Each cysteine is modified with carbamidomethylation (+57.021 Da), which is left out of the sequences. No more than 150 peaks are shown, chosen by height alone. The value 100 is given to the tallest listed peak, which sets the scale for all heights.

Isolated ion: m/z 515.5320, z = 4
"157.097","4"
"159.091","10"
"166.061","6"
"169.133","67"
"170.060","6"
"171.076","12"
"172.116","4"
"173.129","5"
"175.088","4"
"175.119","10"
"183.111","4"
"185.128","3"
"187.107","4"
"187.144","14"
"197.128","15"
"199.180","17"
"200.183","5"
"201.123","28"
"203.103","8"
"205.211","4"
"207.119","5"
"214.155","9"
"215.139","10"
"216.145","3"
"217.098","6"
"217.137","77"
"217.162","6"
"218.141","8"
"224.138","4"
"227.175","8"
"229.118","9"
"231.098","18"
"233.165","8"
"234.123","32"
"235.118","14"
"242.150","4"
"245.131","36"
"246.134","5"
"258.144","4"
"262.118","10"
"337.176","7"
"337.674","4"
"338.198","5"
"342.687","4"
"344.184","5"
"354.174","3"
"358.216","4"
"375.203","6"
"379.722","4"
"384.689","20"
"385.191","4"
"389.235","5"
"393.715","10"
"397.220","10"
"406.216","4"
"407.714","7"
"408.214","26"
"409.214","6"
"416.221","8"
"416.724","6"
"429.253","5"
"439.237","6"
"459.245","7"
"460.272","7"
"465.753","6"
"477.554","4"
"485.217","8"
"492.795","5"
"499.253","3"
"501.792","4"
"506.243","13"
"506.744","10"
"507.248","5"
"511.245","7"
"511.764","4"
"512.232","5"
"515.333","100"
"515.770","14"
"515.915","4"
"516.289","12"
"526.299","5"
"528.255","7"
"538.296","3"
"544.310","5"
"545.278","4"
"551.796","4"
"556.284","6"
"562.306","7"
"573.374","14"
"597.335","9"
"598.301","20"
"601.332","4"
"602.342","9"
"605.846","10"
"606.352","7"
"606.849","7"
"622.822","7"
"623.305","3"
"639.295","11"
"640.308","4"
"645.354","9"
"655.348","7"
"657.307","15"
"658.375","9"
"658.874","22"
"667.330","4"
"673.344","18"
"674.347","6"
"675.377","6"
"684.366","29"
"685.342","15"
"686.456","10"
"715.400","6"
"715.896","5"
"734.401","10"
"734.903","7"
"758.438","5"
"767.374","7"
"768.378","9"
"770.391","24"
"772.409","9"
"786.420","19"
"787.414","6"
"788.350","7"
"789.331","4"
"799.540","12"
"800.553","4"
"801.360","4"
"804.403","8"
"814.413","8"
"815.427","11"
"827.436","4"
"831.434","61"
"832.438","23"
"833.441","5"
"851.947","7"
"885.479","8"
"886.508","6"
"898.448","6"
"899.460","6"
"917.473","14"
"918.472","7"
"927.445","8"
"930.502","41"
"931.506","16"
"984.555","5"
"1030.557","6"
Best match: LMIPHPVNQVVFSAHLEK, firm, 99%
PTMs: none; Formula: C95H151N25O24S; Mass error: -4.6 ppm; Explained intensity: 28%; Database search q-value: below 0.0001; From protein: Elongator complex protein 1 (Elp1, G3H9F5); Measured neutral mass: 2058.099 Da; Stretches of unproven order: L1-M2, P4-H5, P6-Q9, L16-K18
Matched peaks: 217.14: a2, 218.14: a2 13C, 245.13: b2, 246.13: b2 13C, 258.14: y2-H2O, 342.69: y6(2+), 358.22: b3, 389.24: y3, 416.22: y7(2+), 416.72: y7(2+) 13C, 465.75: y8(2+), 526.30: y4, 538.30: internal PVNQV, 597.34: y5, 605.85: b11-H2O(2+), 606.35: b11-H2O(2+) 13C, 606.85: b11-H2O(2+) 13C2, 673.34: internal PHPVNQ, 674.35: internal PHPVNQ 13C, 684.37: y6, 734.40: y13(2+), 734.90: y13(2+) 13C, 814.41: y7-NH3, 827.44: b15-NH3(2+), 831.43: y7, 832.44: y7 13C, 833.44: y7 13C2, 930.50: y8, 931.51: y8 13C, 1030.56: b9
Likely interfering peptide: NFLEMHQL/2 at m/z 516.25, with 262.12: b2, 375.20: b3, 397.22: y3, 528.26: y4, 770.39: y6

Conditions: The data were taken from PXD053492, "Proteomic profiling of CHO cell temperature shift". Source organism: Cricetulus griseus. Proteolytic enzyme: trypsin. The instrument in this experiment was Orbitrap Eclipse; ions were fragmented by HCD.